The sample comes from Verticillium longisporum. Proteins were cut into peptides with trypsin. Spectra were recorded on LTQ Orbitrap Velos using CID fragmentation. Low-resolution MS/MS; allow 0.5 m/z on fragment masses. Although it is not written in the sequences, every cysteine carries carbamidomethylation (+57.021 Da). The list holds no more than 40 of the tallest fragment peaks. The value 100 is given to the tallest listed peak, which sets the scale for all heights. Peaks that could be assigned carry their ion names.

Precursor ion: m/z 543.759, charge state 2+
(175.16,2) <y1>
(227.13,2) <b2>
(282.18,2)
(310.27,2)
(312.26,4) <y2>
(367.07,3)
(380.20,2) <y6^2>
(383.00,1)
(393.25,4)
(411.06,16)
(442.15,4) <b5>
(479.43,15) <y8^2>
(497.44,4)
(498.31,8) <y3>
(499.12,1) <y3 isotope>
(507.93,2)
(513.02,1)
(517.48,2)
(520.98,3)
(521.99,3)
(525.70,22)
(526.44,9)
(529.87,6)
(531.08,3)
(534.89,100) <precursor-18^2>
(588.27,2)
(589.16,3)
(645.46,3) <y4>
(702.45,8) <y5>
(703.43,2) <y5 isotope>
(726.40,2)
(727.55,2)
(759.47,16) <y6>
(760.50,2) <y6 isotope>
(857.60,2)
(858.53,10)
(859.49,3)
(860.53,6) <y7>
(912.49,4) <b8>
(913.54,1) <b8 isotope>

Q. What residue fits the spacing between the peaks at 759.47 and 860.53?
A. Delta = 101.06; match: threonine (T) (residue mass 101.05).

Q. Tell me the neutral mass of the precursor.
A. The calculation (m/z − 1.00728) × 2 returns 1085.503 Da.

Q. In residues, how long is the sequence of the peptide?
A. Length: 9 residues.

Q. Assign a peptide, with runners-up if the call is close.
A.
- [Formyl]-TPTGGFWHR (0.90)

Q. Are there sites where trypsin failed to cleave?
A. No missed sites.

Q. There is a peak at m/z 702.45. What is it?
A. m/z 702.45: y5, the last 5 residues (GFWHR), charge 1+.

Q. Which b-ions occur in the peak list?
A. b2, b5 and b8.